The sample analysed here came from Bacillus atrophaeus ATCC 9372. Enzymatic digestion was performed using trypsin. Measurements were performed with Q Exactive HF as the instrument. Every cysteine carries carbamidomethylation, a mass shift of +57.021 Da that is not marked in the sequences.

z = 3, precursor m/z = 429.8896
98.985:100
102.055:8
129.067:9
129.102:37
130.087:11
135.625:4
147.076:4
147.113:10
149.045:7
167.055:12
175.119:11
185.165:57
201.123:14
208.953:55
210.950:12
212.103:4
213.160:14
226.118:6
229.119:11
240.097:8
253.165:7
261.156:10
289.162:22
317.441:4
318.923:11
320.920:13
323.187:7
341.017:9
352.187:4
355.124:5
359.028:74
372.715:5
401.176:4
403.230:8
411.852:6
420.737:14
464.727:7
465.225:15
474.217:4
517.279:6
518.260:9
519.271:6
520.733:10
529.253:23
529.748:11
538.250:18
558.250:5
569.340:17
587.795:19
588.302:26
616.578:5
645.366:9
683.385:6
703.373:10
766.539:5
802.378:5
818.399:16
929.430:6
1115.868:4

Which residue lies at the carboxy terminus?
Lysine, written K.

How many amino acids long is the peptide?
Peptide length = 12 residues.

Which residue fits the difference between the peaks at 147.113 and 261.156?
Delta = 114.043; match: asparagine (N) (residue mass 114.043).

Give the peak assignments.
185.17 a2, 129.10 y1-H2O, 588.30 y11++ iso1, 529.25 y10-H2O++, 587.80 y11++, 538.25 y10++, 818.40 y8, 465.23 y9-NH3++, 213.16 b2, 130.09 y1-NH3, 529.75 y10-NH3++, 147.11 y1, 703.37 y7, 261.16 y2, 518.26 y5, 403.23 y4, 102.06 immonium E, 464.73 y9-H2O++, 929.43 y9-NH3, 352.19 y7++

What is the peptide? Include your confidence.
IVEQDGKDAANK
Chance of being right: 99%

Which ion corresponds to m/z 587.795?
At m/z 587.795: y11++, corresponding to the last 11 residues (VEQDGKDAANK), charge 2+.

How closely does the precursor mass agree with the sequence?
Calc. m/z 429.8895, error +0.3 ppm.

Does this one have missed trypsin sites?
No cut occurred after K7, so the count is 1.